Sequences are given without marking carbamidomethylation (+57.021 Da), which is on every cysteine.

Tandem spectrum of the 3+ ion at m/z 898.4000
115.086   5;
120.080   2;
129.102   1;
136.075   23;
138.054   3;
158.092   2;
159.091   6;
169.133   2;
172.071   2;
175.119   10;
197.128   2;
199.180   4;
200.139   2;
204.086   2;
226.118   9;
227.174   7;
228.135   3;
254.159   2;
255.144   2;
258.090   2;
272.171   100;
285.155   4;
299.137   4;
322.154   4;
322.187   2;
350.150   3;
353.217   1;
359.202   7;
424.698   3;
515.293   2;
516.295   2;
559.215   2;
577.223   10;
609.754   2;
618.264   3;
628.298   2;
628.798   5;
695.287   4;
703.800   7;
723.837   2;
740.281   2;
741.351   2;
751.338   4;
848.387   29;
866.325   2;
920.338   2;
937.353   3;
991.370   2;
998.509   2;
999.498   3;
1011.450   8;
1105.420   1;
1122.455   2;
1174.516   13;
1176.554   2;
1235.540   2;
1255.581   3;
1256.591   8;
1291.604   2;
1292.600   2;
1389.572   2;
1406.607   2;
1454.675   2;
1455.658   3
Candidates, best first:
- WYNNCQAANLNGIYYPGGSYDPR 99%
Elemental formula: C120H165N33O37S | Calculated monoisotopic mass: 2692.1765 Da | Share of listed intensity explained: 70% | Backbone bonds with an ion: 12 of 22 | Protein's organism: Homo sapiens | Order taken from the database: W1-Y2, N3-Q6, A8-N9, N11-G12, G17-D21
What each peak is:
115.086   5 (unknown);
120.080   2 (unknown);
129.102   1 (unknown);
136.075   23 (imm. Y);
138.054   3 (unknown);
158.092   2 (y1-NH3);
159.091   6 (imm. W);
169.133   2 (unknown);
172.071   2 (internal NG);
175.119   10 (y1);
197.128   2 (unknown);
199.180   4 (unknown);
200.139   2 (internal NL-CO);
204.086   2 (unknown);
226.118   9 (unknown);
227.174   7 (unknown);
228.135   3 (internal NL);
254.159   2 (y2-H2O);
255.144   2 (y2-NH3);
258.090   2 (unknown);
272.171   100 (y2);
285.155   4 (internal LNG);
299.137   4 (internal PGGS);
322.154   4 (a2);
322.187   2 (unknown);
350.150   3 (b2);
353.217   1 (unknown);
359.202   7 (unknown);
424.698   3 (y8++);
515.293   2 (unknown);
516.295   2 (unknown);
559.215   2 (unknown);
577.223   10 (internal PGGSYD);
609.754   2 (unknown);
618.264   3 (unknown);
628.298   2 (unknown);
628.798   5 (unknown);
695.287   4 (unknown);
703.800   7 (unknown);
723.837   2 (unknown);
740.281   2 (unknown);
741.351   2 (unknown);
751.338   4 (y7);
848.387   29 (y8);
866.325   2 (b6);
920.338   2 (b7-NH3);
937.353   3 (b7);
991.370   2 (b8-NH3);
998.509   2 (unknown);
999.498   3 (unknown);
1011.450   8 (y9);
1105.420   1 (b9-NH3);
1122.455   2 (b9);
1174.516   13 (y10);
1176.554   2 (unknown);
1235.540   2 (b10);
1255.581   3 (unknown);
1256.591   8 (unknown);
1291.604   2 (unknown);
1292.600   2 (unknown);
1389.572   2 (b12-NH3);
1406.607   2 (b12);
1454.675   2 (unknown);
1455.658   3 (unknown)

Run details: The sample originates from Homo sapiens. Dissociation method: HCD.